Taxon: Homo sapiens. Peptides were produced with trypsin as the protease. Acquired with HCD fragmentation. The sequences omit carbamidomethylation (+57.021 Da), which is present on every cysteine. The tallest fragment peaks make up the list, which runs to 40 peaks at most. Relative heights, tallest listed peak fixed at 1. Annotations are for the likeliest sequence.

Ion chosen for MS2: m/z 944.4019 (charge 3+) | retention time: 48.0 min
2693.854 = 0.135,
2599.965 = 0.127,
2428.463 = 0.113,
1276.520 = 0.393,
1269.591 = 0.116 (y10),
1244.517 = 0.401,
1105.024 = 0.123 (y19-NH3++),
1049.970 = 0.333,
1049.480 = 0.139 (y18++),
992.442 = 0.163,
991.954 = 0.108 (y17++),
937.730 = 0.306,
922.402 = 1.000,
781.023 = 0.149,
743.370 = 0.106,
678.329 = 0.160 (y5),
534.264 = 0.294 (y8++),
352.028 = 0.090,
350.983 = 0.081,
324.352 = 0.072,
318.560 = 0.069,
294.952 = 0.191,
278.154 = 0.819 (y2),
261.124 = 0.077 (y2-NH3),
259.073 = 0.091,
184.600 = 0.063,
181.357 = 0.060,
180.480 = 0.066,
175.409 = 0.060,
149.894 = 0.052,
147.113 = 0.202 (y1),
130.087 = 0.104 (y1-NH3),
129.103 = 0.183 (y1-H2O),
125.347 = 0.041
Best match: Q(deam)MDDDKDGGIEVEESDEFIREDMK (more likely than not, 65%) or QMDDDKDGGIEVEESDEFIREDMK via the M+1 peak (less likely, 20%)
Either deamidation, or the instrument picked a heavier isotope.
Organism: Homo sapiens